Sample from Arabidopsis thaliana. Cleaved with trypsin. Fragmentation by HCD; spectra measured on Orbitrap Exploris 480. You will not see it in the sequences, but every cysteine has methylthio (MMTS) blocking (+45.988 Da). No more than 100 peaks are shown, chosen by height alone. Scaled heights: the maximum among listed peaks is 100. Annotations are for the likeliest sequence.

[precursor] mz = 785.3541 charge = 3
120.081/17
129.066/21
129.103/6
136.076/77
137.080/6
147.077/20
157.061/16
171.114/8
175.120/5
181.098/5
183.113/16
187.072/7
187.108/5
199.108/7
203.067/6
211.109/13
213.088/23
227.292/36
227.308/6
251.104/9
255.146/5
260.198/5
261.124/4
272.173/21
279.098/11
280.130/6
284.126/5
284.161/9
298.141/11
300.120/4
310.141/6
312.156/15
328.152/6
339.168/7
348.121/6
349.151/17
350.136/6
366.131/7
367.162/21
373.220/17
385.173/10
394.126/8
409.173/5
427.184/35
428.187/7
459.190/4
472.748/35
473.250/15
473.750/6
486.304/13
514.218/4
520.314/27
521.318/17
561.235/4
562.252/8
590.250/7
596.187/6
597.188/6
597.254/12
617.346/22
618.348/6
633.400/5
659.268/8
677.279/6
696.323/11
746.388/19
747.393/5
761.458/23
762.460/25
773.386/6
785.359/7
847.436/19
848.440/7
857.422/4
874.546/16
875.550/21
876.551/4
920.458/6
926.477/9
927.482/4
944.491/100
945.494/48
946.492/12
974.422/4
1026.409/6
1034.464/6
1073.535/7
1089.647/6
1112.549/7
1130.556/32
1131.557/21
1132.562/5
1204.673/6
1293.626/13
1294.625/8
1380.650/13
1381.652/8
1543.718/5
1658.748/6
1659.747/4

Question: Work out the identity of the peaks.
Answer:
- y1, 175.120
- y2, 272.173
- y3, 373.220
- y4, 486.304
- y5, 617.346
- y6, 746.388
- y7, 847.436
- y8, 944.491
- y8^2, 472.748
- y9, 1073.535
- y10, 1130.556
- y11, 1293.626
- y12, 1380.650
- y13, 1543.718
- y14, 1658.748
- b2, 211.109
- b3, 298.141
- b4, 385.173
- b6, 597.254
- b7, 696.323
- b9, 974.422
- y2-NH3, 255.146
- y8-H2O, 926.477
- y10-H2O, 1112.549
- b3-H2O, 280.130
- b4-H2O, 367.162
- a2, 183.113
- precursor^3, 785.359
- internal PT-CO, 171.114
- internal PT-H2O, 181.098
- internal GE, 187.072
- internal VS, 187.108
- internal PT, 199.108
- internal PD, 213.088
- internal YS, 251.104
- internal DY, 279.098
- internal GEP, 284.126
- internal SPD, 300.120
- internal EPT-H2O, 310.141
- internal PDV, 312.156
- internal EPT, 328.152
- internal DYS-H2O, 348.121
- internal YGE, 350.136
- internal DYS, 366.131
- internal PDVD, 427.184
- internal PTEM, 459.190
- internal PDVDY, 590.250
- internal PDVDYS, 677.279
- Y immonium, 136.076
- Y immonium iso1, 137.080
- internal PDVD iso1, 428.187
- y8^2 iso1, 473.250
- y8^2 iso2, 473.750
- y5 iso1, 618.348
- y6 iso1, 747.393
- y7 iso1, 848.440
- y8-H2O iso1, 927.482
- y8 iso1, 945.494
- y8 iso2, 946.492
- y10 iso1, 1131.557
- y10 iso2, 1132.562
- y11 iso1, 1294.625
- y12 iso1, 1381.652
- y14 iso1, 1659.747

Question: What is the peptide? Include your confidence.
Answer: (-17.03)-QVSSPDVDYSYGEPTEMLTPR
Reliability: secure, 99%
Other contenders: none close

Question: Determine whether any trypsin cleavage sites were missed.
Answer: Zero missed sites.

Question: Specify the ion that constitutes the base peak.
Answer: At m/z 944.491: y8, corresponding to the last 8 residues (PTEMLTPR), charge 1+.

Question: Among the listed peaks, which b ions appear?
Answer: b2, b3, b4, b6, b7 and b9.